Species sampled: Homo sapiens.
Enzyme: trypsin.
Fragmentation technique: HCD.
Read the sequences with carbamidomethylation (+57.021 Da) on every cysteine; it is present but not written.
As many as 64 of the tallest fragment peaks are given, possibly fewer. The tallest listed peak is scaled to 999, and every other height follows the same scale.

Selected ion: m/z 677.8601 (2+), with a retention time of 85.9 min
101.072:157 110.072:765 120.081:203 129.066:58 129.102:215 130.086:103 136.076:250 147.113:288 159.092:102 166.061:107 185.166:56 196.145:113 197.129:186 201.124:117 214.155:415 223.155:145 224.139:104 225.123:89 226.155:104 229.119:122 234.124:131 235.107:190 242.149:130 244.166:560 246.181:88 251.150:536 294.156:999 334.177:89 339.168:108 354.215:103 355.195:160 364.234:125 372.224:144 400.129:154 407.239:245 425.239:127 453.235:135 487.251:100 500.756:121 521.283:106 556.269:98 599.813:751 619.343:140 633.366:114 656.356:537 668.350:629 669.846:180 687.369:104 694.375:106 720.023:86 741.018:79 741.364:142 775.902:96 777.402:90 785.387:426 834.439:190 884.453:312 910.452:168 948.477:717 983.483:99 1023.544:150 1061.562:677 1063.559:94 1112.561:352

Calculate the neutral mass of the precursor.
1353.706 Da, i.e. (m/z − 1.00728) × 2.

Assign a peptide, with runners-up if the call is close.
[Carbamyl]-IHINFSLDQPK - 99%

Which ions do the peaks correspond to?
mz,ion
147.113,y(1)
244.166,y(2)
372.224,y(3)
487.251,y(4)
687.369,y(6)
834.439,y(7)
948.477,y(8)
1061.562,y(9)
599.813,y(10)++
294.156,b(2)
407.239,b(3)
521.283,b(4)
668.350,b(5)
130.086,y(1)-NH3
226.155,y(2)-H2O
354.215,y(3)-H2O
355.195,y(3)-NH3
129.102,a(1)
201.124,int(SL)
223.155,int(HI-CO)
229.119,int(LD)
235.107,int(FS)
251.150,int(HI)
101.072,Q immonium
110.072,H immonium
120.081,F immonium

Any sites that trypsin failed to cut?
Zero.

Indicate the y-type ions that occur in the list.
y1, y2, y3, y4, y6, y7, y8, y9 and y10.